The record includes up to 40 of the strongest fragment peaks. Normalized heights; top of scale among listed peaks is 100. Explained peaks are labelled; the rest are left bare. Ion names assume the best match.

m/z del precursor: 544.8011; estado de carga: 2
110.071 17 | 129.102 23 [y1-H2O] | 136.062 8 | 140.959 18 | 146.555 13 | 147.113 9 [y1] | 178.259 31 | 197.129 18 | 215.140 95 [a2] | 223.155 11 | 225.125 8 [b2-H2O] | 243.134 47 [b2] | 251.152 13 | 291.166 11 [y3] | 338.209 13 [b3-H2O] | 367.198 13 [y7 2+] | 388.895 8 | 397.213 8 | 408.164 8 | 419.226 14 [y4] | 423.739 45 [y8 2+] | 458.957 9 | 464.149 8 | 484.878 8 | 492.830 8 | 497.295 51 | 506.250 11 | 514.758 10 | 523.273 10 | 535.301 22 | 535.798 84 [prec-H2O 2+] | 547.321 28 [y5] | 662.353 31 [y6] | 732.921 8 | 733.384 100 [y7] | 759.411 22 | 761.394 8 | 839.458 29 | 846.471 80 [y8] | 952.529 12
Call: EIIADKQSGK (99%)
Species: Homo sapiens; Residues the ladder does not order: E1-I2, S8-G9

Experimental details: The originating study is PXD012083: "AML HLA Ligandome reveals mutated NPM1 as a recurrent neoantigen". The sample was taken from Homo sapiens. These are peptides measured without any protease digest. These are HCD spectra.